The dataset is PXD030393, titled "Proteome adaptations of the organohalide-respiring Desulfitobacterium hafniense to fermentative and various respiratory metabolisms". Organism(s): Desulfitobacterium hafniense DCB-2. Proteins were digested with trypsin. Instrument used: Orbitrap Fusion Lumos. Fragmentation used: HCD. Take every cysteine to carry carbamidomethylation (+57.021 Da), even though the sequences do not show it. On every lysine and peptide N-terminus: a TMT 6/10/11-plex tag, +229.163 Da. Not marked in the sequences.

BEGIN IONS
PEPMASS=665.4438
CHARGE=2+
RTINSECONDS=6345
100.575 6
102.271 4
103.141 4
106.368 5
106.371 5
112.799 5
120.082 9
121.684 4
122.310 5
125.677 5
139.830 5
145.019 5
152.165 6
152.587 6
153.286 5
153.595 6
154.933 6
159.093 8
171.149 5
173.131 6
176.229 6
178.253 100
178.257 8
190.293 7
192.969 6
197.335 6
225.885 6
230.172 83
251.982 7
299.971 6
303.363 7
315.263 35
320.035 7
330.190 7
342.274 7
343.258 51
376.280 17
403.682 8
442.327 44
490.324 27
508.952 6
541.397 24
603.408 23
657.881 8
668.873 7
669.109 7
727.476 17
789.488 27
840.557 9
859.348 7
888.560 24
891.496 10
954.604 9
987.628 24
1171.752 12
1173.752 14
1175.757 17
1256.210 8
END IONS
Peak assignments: 159.093 immonium W, 230.172 tag ion, 315.263 a1, 343.258 b1, 376.280 y1, 442.327 b2, 490.324 y2, 541.397 b3, 603.408 y3, 727.476 b4, 789.488 y4, 840.557 b5, 888.560 y5, 954.604 b6, 987.628 y6
Possible sequences: {"IVVWLNK": "very strong, 99%"}
Mods: only the fixed ones
Precursor mass error: +10.9 ppm
Bond coverage: 6 of 6
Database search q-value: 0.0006
Measured neutral mass: 1328.873 Da
Specificity: one end was not made by the enzyme